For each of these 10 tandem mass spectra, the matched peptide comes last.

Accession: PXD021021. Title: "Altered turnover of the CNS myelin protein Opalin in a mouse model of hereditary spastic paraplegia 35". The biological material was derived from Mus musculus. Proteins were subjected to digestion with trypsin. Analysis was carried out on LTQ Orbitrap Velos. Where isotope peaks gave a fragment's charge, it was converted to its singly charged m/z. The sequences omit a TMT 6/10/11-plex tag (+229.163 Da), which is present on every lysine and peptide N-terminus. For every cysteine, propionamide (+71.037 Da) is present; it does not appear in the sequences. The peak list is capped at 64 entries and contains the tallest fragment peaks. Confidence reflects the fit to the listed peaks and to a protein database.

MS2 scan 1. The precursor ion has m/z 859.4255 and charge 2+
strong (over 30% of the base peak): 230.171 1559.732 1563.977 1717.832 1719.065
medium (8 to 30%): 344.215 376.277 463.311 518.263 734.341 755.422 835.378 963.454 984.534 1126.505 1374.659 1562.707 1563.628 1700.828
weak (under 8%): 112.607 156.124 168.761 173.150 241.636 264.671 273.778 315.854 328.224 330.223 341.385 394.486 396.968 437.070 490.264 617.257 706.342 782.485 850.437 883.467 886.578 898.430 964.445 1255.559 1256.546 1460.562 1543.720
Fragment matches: 376.277 (y1 +K) | 463.311 (y2 +S) | 755.422 (y4 +YE) | 883.467 (y5 +Q) | 984.534 (y6 +T) | 1374.659 (y9 +CSE) | 344.215 (b1 +N) | 518.263 (b2 +C) | 734.341 (b4 +SE) | 835.378 (b5 +T) | 963.454 (b6 +Q) | 1126.505 (b7 +Y) | 1255.559 (b8 +E) | 490.264 (a2) | 706.342 (a4) | 850.437 (precursor-H2O²⁺) | 230.171 (tag ion)
Proposed sequence: NCSETQYESK (almost certain, 99%)

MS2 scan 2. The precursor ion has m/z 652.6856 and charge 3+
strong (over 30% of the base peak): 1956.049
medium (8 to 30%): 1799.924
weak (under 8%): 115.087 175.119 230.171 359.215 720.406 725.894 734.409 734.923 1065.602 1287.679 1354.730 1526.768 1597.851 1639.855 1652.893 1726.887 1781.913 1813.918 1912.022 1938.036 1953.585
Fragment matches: 175.119 (y1 +R) | 725.894 (y11²⁺) | 1597.851 (y12 +F) | 359.215 (b1 +E) | 1065.602 (b5) | 1354.730 (b8 +TST) | 734.409 (b9²⁺ +I) | 1652.893 (b11 +GQ) | 1956.049 (precursor) | 230.171 (tag ion)
Proposed sequence: EFSKDTSTIGQER (highly likely, 90%)

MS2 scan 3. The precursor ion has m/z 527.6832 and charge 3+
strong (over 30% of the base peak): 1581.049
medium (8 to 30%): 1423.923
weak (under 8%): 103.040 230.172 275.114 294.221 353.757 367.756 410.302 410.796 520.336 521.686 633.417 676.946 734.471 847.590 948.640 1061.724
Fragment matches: 520.336 (y3 +GSK) | 633.417 (y4 +L) | 734.471 (y5 +T) | 294.221 (b1²⁺ +K) | 367.756 (b2²⁺ +F) | 847.590 (b3 +L) | 948.640 (b4 +T) | 1061.724 (b5 +L) | 521.686 (precursor-H2O³⁺) | 1581.049 (precursor) | 230.172 (tag ion)
Proposed sequence: KFLTLGSK (almost certain, 99%)

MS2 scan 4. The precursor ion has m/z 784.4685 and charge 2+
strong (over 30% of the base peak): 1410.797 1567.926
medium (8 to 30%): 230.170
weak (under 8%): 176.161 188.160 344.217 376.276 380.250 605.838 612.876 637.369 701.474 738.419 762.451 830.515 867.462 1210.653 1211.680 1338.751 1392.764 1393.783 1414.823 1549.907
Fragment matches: 376.276 (y1 +K) | 637.369 (y4 +SSS) | 738.419 (y5 +T) | 867.462 (y6 +E) | 344.217 (b1 +N) | 701.474 (b2 +K) | 830.515 (b3 +E) | 1567.926 (precursor) | 230.170 (tag ion)
Proposed sequence: NKETSSSK (highly likely, 90%)

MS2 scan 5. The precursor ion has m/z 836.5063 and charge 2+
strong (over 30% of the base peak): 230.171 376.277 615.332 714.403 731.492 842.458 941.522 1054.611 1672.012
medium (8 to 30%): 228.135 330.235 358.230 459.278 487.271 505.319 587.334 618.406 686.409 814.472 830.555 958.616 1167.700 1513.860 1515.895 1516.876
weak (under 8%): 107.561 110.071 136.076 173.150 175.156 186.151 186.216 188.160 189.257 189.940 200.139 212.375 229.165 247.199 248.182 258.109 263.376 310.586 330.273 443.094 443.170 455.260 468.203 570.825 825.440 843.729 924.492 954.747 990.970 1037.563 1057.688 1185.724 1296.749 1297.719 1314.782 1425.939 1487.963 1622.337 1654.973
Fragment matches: 376.277 (y1 +K) | 505.319 (y2 +E) | 618.406 (y3 +I) | 731.492 (y4 +L) | 830.555 (y5 +V) | 958.616 (y6 +Q) | 1057.688 (y7 +V) | 1185.724 (y8 +Q) | 1314.782 (y9 +E) | 358.230 (b1 +Q) | 487.271 (b2 +E) | 615.332 (b3 +Q) | 714.403 (b4 +V) | 842.458 (b5 +Q) | 941.522 (b6 +V) | 1054.611 (b7 +L) | 1167.700 (b8 +I) | 1296.749 (b9 +E) | 825.440 (b5-NH3) | 924.492 (b6-NH3) | 330.235 (a1) | 459.278 (a2) | 587.334 (a3) | 686.409 (a4) | 1672.012 (precursor) | 200.139 (int. QV-CO) | 228.135 (int. QV) | 258.109 (int. EQ) | 455.260 (int. QVQV) | 230.171 (tag ion)
Proposed sequence: QEQVQVLIEK (almost certain, 99%)

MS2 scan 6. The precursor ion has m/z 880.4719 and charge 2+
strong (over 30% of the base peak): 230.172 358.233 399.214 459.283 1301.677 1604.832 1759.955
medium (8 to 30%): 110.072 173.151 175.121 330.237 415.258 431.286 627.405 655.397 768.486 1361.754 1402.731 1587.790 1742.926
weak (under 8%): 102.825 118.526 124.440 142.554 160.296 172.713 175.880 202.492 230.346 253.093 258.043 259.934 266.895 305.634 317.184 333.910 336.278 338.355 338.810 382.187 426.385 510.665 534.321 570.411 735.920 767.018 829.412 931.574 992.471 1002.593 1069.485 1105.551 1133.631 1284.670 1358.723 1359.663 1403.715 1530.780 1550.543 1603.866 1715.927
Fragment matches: 175.121 (y1 +R) | 399.214 (y3 +HS) | 829.412 (y7) | 992.471 (y8 +Y) | 1105.551 (y9 +L) | 1301.677 (y11 +PV) | 1402.731 (y12 +T) | 358.233 (b1 +Q) | 459.283 (b2 +T) | 655.397 (b4 +PV) | 768.486 (b5 +L) | 1002.593 (b7 +YA) | 1133.631 (b8 +M) | 1361.754 (b10 +LD) | 382.187 (y3-NH3) | 1284.670 (y11-NH3) | 330.237 (a1) | 431.286 (a2) | 627.405 (a4) | 1759.955 (precursor) | 253.093 (int. DH) | 110.072 (H immonium) | 230.172 (tag ion)
Proposed sequence: QTPVLYAMLDHSR (almost certain, 99%)

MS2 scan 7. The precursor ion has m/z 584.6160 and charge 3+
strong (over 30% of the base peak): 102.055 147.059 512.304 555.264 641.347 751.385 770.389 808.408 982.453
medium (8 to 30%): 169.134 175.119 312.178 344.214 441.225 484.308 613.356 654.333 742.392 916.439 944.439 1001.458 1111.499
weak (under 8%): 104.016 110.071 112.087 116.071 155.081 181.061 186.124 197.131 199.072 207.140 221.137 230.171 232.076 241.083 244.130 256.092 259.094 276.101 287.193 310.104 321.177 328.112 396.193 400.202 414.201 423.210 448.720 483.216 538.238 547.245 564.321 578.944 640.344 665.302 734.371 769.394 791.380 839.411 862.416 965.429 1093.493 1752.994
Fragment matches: 175.119 (y1 +R) | 312.178 (y2 +H) | 441.225 (y3 +E) | 555.264 (y4 +N) | 654.333 (y5 +V) | 751.385 (y6 +P) | 808.408 (y7 +G) | 982.453 (y8 +C) | 1111.499 (y9 +E) | 287.193 (b1 +G) | 344.214 (b2 +G) | 512.304 (b4 +PA) | 641.347 (b5 +E) | 770.389 (b6 +E) | 944.439 (b7 +C) | 1001.458 (b8 +G) | 423.210 (y3-H2O) | 538.238 (y4-NH3) | 791.380 (y7-NH3) | 396.193 (y7-NH3²⁺) | 965.429 (y8-NH3) | 483.216 (y8-NH3²⁺) | 1093.493 (y9-H2O) | 547.245 (y9-H2O²⁺) | 484.308 (a4) | 613.356 (a5) | 742.392 (a6) | 916.439 (a7) | 578.944 (precursor-NH3³⁺) | 155.081 (int. GP) | 169.134 (int. PV-CO) | 197.131 (int. PV) | 232.076 (int. CG) | 241.083 (int. EE-H2O) | 259.094 (int. EE) | 102.055 (E immonium) | 110.071 (H immonium) | 112.087 (R-NH3 immonium) | 230.171 (tag ion)
Proposed sequence: GGPAEECGPVNEHR (almost certain, 99%)

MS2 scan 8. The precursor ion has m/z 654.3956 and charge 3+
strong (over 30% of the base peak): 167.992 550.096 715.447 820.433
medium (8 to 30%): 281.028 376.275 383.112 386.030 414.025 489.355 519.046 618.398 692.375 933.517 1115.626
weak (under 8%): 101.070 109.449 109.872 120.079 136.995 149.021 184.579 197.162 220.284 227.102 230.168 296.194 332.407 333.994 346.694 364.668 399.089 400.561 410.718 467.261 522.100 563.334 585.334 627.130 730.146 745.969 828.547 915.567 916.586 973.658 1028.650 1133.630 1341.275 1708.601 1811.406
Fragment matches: 376.275 (y1 +K) | 489.355 (y2 +L) | 618.398 (y3 +E) | 715.447 (y4 +P) | 915.567 (y6 +SL) | 1028.650 (y7 +L) | 563.334 (b3 +VSF) | 692.375 (b4 +E) | 820.433 (b5 +Q) | 933.517 (b6 +I) | 1133.630 (b8 +LS) | 1115.626 (b8-H2O) | 227.102 (int. PE) | 101.070 (Q immonium) | 120.079 (F immonium) | 230.168 (tag ion)
Proposed sequence: VSFEQILSLPELK (almost certain, 99%)

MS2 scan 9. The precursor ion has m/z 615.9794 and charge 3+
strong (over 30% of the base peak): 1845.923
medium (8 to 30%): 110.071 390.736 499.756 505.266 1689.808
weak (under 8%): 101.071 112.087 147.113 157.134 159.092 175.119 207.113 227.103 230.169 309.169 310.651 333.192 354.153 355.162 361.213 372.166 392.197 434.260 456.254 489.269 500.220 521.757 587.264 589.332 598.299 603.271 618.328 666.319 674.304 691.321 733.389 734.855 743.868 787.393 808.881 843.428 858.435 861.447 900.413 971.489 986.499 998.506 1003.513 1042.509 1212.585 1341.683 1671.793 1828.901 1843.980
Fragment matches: 175.119 (y1 +R) | 505.266 (y3 +CR) | 310.651 (y4²⁺ +D) | 691.321 (y5 +A) | 1003.513 (y8 +QAL) | 361.213 (b1 +M) | 489.269 (b2 +Q) | 843.428 (b5 +QPE) | 971.489 (b6 +Q) | 1042.509 (b7 +A) | 1341.683 (b10 +LAD) | 1671.793 (b12 +CR) | 603.271 (y4-NH3) | 674.304 (y5-NH3) | 787.393 (y6-NH3) | 858.435 (y7-NH3) | 986.499 (y8-NH3) | 1212.585 (y10-NH3) | 734.855 (y12-NH3²⁺) | 589.332 (a3) | 1845.923 (precursor) | 101.071 (Q immonium) | 112.087 (R-NH3 immonium) | 230.169 (tag ion)
Proposed sequence: MQQPEQALADCRR (almost certain, 99%)

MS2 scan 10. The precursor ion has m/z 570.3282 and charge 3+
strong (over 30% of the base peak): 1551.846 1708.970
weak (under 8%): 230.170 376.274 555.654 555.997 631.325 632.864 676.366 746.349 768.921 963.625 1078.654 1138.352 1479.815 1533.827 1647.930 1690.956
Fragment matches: 376.274 (y1 +K) | 963.625 (y4 +KTE) | 1078.654 (y5 +D) | 632.864 (y7²⁺ +AD) | 631.325 (b4) | 746.349 (b5 +D) | 1708.970 (precursor) | 230.170 (tag ion)
Proposed sequence: NTADDKTEK (highly likely, 90%)